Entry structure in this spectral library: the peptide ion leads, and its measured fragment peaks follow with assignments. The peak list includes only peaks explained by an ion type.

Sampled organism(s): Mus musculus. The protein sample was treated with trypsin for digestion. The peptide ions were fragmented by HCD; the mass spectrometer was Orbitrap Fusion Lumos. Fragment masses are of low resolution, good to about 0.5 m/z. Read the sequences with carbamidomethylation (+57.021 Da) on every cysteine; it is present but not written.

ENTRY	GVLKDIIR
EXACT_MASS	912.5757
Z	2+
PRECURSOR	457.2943
|mass|I|ion|
|---|---|---|
|129.12|100|a2|
|157.05|26|b2|
|175.15|26|y1|
|242.20|12|a3|
|288.21|7|y2|
|322.66|24|y5(2+)|
|379.31|47|y6(2+)|
|401.29|21|y3|
|402.27|6|y3 iso1|
|428.88|10|y7(2+)|
|499.30|4|y4-NH3|
|513.34|22|b5|
|514.28|5|b5 iso1|
|516.26|85|y4|
|517.30|21|y4 iso1|
|644.38|81|y5|
|645.39|25|y5 iso1|
|757.41|64|y6|
|758.41|30|y6 iso1|
Assignment confidence: very strong

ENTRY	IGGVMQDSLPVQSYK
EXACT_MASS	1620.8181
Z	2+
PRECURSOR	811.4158
|mass|I|ion|
|---|---|---|
|129.13|49|y1-H2O|
|136.12|24|Y immonium|
|143.12|13|a2|
|147.10|27|y1|
|171.12|14|b2|
|228.17|37|b3|
|299.18|46|a4|
|327.20|21|b4|
|397.25|20|y3|
|458.17|32|b5|
|525.32|22|y4|
|648.47|16|y11(2+)|
|721.34|100|y6|
|722.30|33|y6 iso1|
|802.11|36|precursor-H2O(2+)|
|921.45|30|y8|
|1036.44|13|y9|
Assignment confidence: very strong

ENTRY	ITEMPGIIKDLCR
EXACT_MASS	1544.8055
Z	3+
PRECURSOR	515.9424
|mass|I|ion|
|---|---|---|
|175.08|7|y1|
|187.12|38|a2|
|197.17|13|b2-H2O|
|215.14|20|b2|
|326.21|7|b3-H2O|
|335.19|9|y2|
|344.18|7|b3|
|448.17|9|y3|
|459.26|6|y7(2+)|
|488.11|18|y8(2+)|
|536.24|100|y9(2+)|
|563.26|11|y4|
|601.94|46|y10(2+)|
|666.52|39|y11(2+)|
|691.27|18|y5|
|692.34|6|y5 iso1|
|716.81|38|y12(2+)|
|804.39|25|y6|
|805.42|7|y6 iso1|
|974.45|6|y8|
Assignment confidence: very strong

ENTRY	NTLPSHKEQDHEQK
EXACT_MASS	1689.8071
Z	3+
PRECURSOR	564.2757
|mass|I|ion|
|---|---|---|
|188.09|9|a2|
|216.11|14|b2|
|275.10|4|y2|
|329.15|5|b3|
|541.25|6|y4|
|590.03|12|y9(2+)|
|633.60|13|y10(2+)|
|656.33|2|y5|
|672.73|8|y11-H2O(2+)|
|681.99|100|y11(2+)|
|738.46|29|y12(2+)|
|913.33|4|y7|
|914.29|2|y7 iso1|
Assignment confidence: very strong